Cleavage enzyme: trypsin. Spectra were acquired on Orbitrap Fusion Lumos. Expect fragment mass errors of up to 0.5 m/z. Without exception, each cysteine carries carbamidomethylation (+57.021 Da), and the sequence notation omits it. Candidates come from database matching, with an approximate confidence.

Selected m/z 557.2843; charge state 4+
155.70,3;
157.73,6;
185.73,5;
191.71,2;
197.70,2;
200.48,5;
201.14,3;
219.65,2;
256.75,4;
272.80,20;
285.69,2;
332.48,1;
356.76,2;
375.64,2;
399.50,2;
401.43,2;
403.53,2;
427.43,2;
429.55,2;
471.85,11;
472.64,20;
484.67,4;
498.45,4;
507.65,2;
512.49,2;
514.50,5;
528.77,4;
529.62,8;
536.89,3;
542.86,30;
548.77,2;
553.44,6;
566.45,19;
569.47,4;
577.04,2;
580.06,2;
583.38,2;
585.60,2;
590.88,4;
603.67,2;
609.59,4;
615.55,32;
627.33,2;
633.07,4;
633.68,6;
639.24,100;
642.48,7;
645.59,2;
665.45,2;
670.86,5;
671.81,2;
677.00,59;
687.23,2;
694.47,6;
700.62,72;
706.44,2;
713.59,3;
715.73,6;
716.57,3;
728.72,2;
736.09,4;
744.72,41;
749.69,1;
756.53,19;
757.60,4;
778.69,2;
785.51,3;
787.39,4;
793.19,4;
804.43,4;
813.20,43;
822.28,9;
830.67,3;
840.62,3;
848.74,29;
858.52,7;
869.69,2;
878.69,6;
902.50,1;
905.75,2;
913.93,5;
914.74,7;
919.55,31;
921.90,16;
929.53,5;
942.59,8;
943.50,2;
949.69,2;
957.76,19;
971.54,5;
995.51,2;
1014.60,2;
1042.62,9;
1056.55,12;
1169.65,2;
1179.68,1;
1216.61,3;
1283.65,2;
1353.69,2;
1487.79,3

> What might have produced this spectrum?
GAALAFAHGFNIHYNQIEPR, 99%

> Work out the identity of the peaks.
y3+ at 401.43, b10++ at 472.64, y4+ at 514.50, b11++ at 529.62, y12++ at 744.72, y6+ at 756.53, y6+ M+1 at 757.60, b15++ at 793.19, y13++ at 813.20, y14++ at 848.74, y7+ at 919.55, y15++ at 921.90, y16++ at 957.76, y8+ at 1056.55, y10+ at 1283.65, y12+ at 1487.79

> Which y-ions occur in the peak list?
y3, y4, y6, y7, y8, y10, y12, y13, y14, y15 and y16.

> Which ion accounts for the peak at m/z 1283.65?
At m/z 1283.65: y10+, corresponding to the last 10 residues (NIHYNQIEPR), charge 1+.

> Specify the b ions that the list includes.
b10, b11 and b15.